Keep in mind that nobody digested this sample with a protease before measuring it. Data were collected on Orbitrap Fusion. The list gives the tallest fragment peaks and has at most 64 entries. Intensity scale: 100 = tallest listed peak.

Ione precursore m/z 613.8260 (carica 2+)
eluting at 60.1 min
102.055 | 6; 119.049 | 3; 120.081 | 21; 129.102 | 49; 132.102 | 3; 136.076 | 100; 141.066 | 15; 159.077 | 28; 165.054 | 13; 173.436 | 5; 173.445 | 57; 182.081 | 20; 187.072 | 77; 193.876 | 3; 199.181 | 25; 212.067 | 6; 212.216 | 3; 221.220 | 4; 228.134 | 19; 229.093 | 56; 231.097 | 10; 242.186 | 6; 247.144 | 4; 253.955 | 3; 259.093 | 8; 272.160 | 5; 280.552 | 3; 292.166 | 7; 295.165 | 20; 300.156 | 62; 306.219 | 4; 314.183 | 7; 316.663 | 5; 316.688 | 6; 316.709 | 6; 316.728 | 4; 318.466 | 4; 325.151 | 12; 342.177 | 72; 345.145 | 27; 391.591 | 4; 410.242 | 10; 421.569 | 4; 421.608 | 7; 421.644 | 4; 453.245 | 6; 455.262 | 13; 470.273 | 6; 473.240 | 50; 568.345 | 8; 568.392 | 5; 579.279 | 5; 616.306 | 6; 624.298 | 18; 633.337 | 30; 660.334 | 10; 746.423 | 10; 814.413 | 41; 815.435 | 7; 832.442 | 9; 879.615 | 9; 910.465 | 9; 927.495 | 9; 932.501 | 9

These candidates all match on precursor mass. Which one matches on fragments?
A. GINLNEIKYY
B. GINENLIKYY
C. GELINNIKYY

Which one? C, GELINNIKYY.

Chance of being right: 99%
Labelled peaks:
| m/z | ion |
|---|---|
| 102.055 | Imm-E |
| 136.076 | Imm-Y |
| 159.077 | a2+ |
| 182.081 | y1+ |
| 187.072 | b2+ |
| 228.134 | internal IN |
| 229.093 | internal NN |
| 242.186 | internal IK |
| 272.160 | a3+ |
| 292.166 | internal KY |
| 300.156 | b3+ |
| 342.177 | y5-NH3++ |
| 345.145 | y2+ |
| 455.262 | internal LINN |
| 470.273 | internal NNIK |
| 473.240 | y3+ |
| 624.298 | b6-NH3+ |
| 814.413 | y6+ |
| 910.465 | y7-NH3+ |
| 927.495 | y7+ |